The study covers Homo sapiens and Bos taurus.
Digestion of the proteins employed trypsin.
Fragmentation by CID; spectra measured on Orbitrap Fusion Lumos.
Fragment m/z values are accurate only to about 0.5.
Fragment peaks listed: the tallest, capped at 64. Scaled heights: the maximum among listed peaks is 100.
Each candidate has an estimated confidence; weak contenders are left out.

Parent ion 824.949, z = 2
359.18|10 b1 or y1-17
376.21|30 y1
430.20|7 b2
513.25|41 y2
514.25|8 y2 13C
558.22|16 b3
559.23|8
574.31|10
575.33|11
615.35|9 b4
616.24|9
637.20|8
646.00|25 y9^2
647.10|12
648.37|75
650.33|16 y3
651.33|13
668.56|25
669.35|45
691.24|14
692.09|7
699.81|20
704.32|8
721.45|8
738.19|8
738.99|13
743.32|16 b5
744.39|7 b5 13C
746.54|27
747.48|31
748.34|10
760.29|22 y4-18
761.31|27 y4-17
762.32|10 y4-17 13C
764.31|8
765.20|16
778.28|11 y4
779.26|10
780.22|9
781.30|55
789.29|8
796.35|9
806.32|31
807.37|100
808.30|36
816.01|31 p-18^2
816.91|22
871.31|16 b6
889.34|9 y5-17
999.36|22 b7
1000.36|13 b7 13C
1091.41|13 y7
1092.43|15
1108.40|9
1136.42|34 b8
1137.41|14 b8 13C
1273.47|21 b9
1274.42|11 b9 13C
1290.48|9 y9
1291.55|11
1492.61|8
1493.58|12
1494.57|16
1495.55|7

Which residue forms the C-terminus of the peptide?
Lysine (K).

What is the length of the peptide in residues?
10 residues long.

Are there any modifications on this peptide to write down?
Yes, specifically a TMT 6/10/11-plex tag on the N-terminus and a TMT 6/10/11-plex tag on K10.

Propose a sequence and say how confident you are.
  [+229.1629]-EAQGQQQHHK[+229.1629]: 0.99

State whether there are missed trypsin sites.
It has none.

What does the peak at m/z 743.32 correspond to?
The identity of the m/z 743.32 peak is b5: the first 5 residues (EAQGQ), charge 1+.